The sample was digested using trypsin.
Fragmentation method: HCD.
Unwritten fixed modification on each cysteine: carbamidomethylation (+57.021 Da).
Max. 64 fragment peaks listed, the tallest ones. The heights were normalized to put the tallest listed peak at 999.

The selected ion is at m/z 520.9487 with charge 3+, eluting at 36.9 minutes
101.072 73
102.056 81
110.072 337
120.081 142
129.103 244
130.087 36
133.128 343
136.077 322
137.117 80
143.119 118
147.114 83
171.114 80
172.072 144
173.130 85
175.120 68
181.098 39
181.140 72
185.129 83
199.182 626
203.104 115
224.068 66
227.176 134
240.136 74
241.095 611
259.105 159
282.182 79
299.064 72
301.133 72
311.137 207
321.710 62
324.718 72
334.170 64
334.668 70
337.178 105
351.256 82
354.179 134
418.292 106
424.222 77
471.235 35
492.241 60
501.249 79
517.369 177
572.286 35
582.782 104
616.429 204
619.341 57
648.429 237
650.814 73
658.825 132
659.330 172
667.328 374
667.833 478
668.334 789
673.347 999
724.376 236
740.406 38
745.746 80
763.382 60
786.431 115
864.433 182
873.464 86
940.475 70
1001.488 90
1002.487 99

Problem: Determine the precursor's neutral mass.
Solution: 1559.824 Da. Working: subtract the proton mass 1.00728 from the m/z, then multiply by 3.

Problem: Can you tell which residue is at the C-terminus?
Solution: The residue is lysine (K).

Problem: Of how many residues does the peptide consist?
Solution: The peptide has 13 residues.

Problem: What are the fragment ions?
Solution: y1 +K (147.114) | y6 (763.382) | y7 +T (864.433) | y8 +H (1001.488) | y8++ (501.249) | y9++ +Y (582.782) | y11++ +GL (667.833) | y12++ +L (724.376) | b2 +LL (227.176) | y1-H2O (129.103) | y1-NH3 (130.087) | y8-H2O++ (492.241) | y11-H2O++ (658.825) | a2 (199.182) | int(GLYH) (471.235) | immonium Q (101.072) | immonium H (110.072) | immonium Y (136.077) | y11-H2O++ isotope (659.330) | y8 isotope (1002.487)

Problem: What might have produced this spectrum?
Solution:
- LLGLYHTMDKNQK [confident]